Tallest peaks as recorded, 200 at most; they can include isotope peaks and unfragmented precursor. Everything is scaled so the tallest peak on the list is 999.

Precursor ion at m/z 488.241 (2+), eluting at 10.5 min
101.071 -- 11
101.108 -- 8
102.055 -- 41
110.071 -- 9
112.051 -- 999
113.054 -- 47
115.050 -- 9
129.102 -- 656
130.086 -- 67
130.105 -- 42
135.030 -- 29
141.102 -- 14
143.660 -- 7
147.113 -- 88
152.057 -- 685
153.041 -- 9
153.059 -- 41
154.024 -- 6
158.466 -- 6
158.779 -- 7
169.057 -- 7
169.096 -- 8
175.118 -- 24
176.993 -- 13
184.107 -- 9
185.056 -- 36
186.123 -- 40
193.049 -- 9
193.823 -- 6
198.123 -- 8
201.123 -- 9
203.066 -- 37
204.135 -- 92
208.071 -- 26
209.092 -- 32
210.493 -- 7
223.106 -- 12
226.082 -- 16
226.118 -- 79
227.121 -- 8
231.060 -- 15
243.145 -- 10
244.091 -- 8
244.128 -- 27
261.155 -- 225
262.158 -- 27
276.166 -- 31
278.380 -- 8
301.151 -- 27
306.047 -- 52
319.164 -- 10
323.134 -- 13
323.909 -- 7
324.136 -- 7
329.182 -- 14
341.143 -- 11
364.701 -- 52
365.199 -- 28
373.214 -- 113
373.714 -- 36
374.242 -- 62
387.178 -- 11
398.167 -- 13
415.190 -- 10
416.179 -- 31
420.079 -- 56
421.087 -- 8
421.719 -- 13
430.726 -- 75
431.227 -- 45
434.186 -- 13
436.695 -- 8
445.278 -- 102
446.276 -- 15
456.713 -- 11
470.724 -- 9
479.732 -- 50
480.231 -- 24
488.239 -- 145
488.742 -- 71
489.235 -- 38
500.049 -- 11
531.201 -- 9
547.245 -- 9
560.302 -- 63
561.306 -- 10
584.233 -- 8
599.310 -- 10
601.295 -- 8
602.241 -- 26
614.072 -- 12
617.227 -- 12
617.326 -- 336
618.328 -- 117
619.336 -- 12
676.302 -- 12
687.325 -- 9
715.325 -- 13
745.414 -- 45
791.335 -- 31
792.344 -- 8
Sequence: DDKGN[Deamidated]AIGGK (firm)
PTMs: deamidation on N5; Elemental formula: C39H66N12O17; Monoisotopic mass: 974.4669 Da; Bonds covered: 9 of 9; Source protein: Aldo-keto reductase family 1 member B10 (AKR1B10, O60218); Position in protein: 126-135; Taxon: Homo sapiens; Observed mass: 974.467 Da; Residues the ladder does not order: none
Assigned peaks: 101.108 imm. K | 129.102 y1-H2O | 130.086 y1-NH3 | 130.105 y1-H2O M+1 | 147.113 y1 | 186.123 y2-H2O | 203.066 a2 | 204.135 y2 | 231.060 b2 | 243.145 y3-H2O | 244.091 internal GN[Deamidated]A | 244.128 y3-NH3 | 261.155 y3 | 262.158 y3 M+1 | 301.151 internal DKG | 341.143 b3-H2O | 364.701 y8-NH3 2+ | 365.199 y8-NH3 2+ M+1 | 373.214 y8 2+ | 373.714 y8 2+ M+1 | 374.242 y4 | 398.167 b4-H2O | 415.190 b9 2+ | 416.179 b4 | 421.719 y9-H2O 2+ | 430.726 y9 2+ | 431.227 y9 2+ M+1 | 445.278 y5 | 479.732 p-NH3 2+ | 480.231 p-NH3 2+ M+1 | 488.239 p 2+ | 488.742 p 2+ M+1 | 531.201 b5 | 560.302 y6 | 561.306 y6 M+1 | 584.233 b6-H2O | 602.241 b6 | 617.326 y7 | 618.328 y7 M+1 | 619.336 y7 M+2 | 687.325 a7 | 715.325 b7 | 745.414 y8

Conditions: Sampled organism(s): Homo sapiens. Recorded for this sample: run type: fraction series; strain: MHCC97H; material: cells; health: hepatocellular carcinoma; method: Q Exactive, data-dependent LC-MS/MS. Peptide fragmentation: HCD.